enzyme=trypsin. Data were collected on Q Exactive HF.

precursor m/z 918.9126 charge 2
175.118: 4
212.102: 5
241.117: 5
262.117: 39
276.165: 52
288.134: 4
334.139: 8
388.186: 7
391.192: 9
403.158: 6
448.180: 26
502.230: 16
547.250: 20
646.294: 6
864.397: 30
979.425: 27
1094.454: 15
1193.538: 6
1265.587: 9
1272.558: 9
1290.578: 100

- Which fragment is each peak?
  y1 = 175.118; y2 = 276.165; y3 = 391.192; y8 = 864.397; y9 = 979.425; y10 = 1094.454; y12 = 1290.578; b3 = 334.139; b4 = 448.180; b5 = 547.250; y12-H2O = 1272.558; int(FN) = 262.117

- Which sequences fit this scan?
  {"ADFNVPVDN[Deamidated]GSITDDTR": "firm"}

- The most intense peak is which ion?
  The ion y12 accounts for m/z 1290.578: the last 12 residues (PVDNGSITDDTR), charge 1+.

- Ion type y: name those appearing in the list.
  y1, y2, y3, y8, y9, y10 and y12.

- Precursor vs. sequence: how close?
  The computed m/z is 918.9160; the error is therefore -3.6 ppm.

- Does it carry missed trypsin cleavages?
  There are none.